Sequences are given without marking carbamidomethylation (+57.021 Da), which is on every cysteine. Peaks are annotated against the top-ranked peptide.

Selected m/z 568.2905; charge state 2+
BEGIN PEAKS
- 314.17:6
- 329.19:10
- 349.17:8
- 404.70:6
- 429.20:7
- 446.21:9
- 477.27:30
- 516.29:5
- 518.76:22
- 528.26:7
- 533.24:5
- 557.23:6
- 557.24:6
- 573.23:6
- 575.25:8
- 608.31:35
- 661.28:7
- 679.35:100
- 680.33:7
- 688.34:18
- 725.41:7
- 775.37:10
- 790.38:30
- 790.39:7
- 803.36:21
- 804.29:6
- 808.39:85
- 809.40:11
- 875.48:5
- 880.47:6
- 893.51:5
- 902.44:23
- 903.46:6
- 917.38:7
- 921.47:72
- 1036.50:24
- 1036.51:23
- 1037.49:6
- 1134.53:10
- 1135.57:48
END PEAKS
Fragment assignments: y6 679.35; y7 808.39; y8 921.47; precursor 1135.57; y5 608.31; y4 477.27; y7-18 790.38; y9 1036.50; b8 902.44; y9^2+ 518.76; internal AMKD 446.21; y3 349.17; internal DLEA 429.20; b5 528.26; y7^2+ 404.70; y8-18 903.46
ID: VDLEAMKDSK [high, 99%]
Formula: C47H82N12O18S | Calculated monoisotopic mass: 1134.5591 Da | Error: +6.5 ppm | Cleavages seen: 8 of 9 | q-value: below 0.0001 | Source protein: ATP synthase subunit beta (atpD, A0A3M7L8I3) | Location: 225-234 | Protein's organism: Chryseobacterium nematophagum | Neutral mass: 1134.566 Da | Residues whose order the peaks leave open: S9-K10

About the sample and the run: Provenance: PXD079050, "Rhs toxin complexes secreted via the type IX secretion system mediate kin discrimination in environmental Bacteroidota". Organism of origin: Chryseobacterium nematophagum. Conditions of this sample: material: culture supernatant (secreted proteins); time: overnight culture; extract: TCA precipitation. Digestion was done with trypsin. Which instrument? timsTOF HT.